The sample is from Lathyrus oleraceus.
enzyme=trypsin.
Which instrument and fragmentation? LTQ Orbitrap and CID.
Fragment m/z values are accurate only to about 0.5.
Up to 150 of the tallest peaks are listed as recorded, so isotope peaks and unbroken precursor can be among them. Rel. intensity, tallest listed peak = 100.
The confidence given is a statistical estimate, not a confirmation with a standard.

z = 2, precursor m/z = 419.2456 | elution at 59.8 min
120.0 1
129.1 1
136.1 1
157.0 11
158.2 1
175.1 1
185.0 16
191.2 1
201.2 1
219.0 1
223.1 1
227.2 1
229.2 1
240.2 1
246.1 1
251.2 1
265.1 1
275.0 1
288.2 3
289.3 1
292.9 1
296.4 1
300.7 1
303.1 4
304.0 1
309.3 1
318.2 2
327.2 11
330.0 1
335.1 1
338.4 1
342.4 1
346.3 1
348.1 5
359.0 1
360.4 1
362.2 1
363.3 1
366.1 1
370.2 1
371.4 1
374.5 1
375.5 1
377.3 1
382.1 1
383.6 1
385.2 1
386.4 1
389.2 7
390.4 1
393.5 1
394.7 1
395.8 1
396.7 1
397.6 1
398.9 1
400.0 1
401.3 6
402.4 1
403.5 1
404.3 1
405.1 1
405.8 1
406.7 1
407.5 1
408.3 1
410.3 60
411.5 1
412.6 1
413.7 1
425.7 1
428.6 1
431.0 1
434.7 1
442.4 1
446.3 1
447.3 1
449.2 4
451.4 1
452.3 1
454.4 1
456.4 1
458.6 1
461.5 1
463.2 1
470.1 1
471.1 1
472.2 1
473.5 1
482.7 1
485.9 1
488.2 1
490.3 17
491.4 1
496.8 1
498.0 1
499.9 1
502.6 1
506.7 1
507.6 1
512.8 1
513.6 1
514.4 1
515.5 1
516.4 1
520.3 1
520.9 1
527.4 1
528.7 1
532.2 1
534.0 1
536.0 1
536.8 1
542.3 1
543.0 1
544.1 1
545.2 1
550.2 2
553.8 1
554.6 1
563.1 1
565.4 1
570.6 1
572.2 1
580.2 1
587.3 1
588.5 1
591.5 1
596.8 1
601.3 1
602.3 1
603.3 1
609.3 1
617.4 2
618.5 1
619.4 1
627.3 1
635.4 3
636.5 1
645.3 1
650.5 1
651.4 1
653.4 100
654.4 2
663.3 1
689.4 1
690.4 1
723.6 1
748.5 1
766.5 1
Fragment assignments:
- y2+ +IR, 288.2
- y3+ +T, 389.2
- y4+ +T, 490.3
- y5+ +Y, 653.4
- y5++, 327.2
- b2+ +AL, 185.0
- b3+ +Y, 348.1
- b4+ +T, 449.2
- a2+ or y1-H2O+, 157.0
- parent-H2O++, 410.3
- y3+ 13C, 390.4
- y4+ 13C, 491.4
- y5+ 13C, 654.4
Leading candidate: ALYTTIR (99%)
Modified residues: none; Elemental formula: C38H64N10O11; Mass error: +1.2 ppm; Intensity explained: 79%; Observed mass: 836.477 Da